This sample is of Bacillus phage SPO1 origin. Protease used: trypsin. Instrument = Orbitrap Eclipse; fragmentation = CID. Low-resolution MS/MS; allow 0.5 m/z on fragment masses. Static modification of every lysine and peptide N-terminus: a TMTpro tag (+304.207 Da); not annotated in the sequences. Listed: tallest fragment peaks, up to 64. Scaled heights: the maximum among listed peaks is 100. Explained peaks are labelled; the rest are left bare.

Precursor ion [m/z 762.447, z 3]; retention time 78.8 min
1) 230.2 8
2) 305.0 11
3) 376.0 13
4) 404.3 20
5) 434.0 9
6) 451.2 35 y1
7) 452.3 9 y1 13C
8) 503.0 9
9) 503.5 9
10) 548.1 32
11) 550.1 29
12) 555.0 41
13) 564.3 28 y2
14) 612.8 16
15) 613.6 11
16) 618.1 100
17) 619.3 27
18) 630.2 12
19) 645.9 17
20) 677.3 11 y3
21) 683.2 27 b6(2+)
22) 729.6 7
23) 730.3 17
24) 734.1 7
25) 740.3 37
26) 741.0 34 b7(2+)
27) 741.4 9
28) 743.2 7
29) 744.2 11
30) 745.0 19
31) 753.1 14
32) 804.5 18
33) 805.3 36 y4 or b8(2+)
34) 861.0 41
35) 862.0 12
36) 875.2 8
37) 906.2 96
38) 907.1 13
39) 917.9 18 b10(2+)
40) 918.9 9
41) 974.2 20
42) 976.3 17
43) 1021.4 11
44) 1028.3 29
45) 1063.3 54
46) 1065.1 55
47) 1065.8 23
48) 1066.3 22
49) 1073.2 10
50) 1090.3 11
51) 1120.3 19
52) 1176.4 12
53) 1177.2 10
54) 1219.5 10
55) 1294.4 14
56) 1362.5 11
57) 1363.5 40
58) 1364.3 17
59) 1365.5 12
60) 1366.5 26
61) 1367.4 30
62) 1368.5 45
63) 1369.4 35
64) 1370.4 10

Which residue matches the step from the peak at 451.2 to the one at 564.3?
The residue matching the gap of 113.1 is leucine or isoleucine (L/I), residue mass 113.1.

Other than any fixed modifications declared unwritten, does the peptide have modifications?
No, none to report.

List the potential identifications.
KQEDQQDQLLK
Confidence in the match: 98%

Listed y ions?
y1, y2 and y3.

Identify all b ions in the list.
b6, b7 and b10.